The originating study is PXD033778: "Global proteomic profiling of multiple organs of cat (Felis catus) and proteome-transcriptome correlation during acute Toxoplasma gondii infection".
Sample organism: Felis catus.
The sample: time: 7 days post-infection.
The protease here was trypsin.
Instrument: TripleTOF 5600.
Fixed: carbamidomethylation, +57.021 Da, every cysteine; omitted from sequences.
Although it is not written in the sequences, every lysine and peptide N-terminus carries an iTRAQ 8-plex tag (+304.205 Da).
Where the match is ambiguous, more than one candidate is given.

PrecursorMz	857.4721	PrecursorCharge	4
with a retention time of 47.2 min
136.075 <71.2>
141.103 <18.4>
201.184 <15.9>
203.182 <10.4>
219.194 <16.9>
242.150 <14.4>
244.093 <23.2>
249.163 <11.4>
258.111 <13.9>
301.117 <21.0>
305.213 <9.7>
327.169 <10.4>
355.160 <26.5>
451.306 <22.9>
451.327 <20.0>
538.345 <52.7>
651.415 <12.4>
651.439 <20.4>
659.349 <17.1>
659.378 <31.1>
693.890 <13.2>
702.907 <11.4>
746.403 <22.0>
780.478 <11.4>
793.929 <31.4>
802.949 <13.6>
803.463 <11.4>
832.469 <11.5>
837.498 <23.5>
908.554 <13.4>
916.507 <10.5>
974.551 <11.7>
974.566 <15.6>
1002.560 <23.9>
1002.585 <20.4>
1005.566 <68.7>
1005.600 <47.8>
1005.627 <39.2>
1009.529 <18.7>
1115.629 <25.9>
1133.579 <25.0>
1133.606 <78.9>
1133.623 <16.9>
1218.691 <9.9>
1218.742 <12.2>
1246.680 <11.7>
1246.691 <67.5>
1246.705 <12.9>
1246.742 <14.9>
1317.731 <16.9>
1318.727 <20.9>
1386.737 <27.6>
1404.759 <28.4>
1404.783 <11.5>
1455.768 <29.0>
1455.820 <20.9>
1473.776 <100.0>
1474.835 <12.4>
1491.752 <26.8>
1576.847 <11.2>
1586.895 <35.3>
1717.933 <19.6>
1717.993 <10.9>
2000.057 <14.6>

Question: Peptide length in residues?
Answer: Number of residues: 26.

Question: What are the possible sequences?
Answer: NRQEGLMIASSLLNEGYLQPAGELSK
Reliability: 0.99

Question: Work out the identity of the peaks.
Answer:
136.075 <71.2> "Y immonium"
141.103 <18.4> "none"
201.184 <15.9> "none"
203.182 <10.4> "none"
219.194 <16.9> "none"
242.150 <14.4> "int(LQ)"
244.093 <23.2> "int(NE)"
249.163 <11.4> "none"
258.111 <13.9> "int(QE)"
301.117 <21.0> "int(NEG)"
305.213 <9.7> "intact tag"
327.169 <10.4> "none"
355.160 <26.5> "int(PAGE)"
451.306 <22.9> "none"
451.327 <20.0> "y1"
538.345 <52.7> "y2"
651.415 <12.4> "none"
651.439 <20.4> "y3"
659.349 <17.1> "none"
659.378 <31.1> "b9++"
693.890 <13.2> "b10-H2O++"
702.907 <11.4> "none"
746.403 <22.0> "b11++"
780.478 <11.4> "y4"
793.929 <31.4> "b12-H2O++"
802.949 <13.6> "b12++"
803.463 <11.4> "none"
832.469 <11.5> "b4"
837.498 <23.5> "y5"
908.554 <13.4> "y6"
916.507 <10.5> "b14++"
974.551 <11.7> "none"
974.566 <15.6> "a6"
1002.560 <23.9> "b6"
1002.585 <20.4> "none"
1005.566 <68.7> "none"
1005.600 <47.8> "y7"
1005.627 <39.2> "none"
1009.529 <18.7> "b16++"
1115.629 <25.9> "y8-H2O"
1133.579 <25.0> "none"
1133.606 <78.9> "b7"
1133.623 <16.9> "none"
1218.691 <9.9> "a8"
1218.742 <12.2> "none"
1246.680 <11.7> "none"
1246.691 <67.5> "b8"
1246.705 <12.9> "none"
1246.742 <14.9> "y9"
1317.731 <16.9> "b9"
1318.727 <20.9> "b9 M+1"
1386.737 <27.6> "b10-H2O"
1404.759 <28.4> "b10"
1404.783 <11.5> "none"
1455.768 <29.0> "none"
1455.820 <20.9> "none"
1473.776 <100.0> "b11-H2O"
1474.835 <12.4> "none"
1491.752 <26.8> "none"
1576.847 <11.2> "none"
1586.895 <35.3> "none"
1717.933 <19.6> "b13"
1717.993 <10.9> "none"
2000.057 <14.6> "b16-H2O"

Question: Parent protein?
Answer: Pleckstrin (PLEK, A0ABI7Z0C4), residues 188 to 213.

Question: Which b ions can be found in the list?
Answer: b4, b6, b7, b8, b9, b10, b11, b12, b13, b14 and b16.

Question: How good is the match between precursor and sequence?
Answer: theoretical_mz=857.4682; error=+4.5 ppm.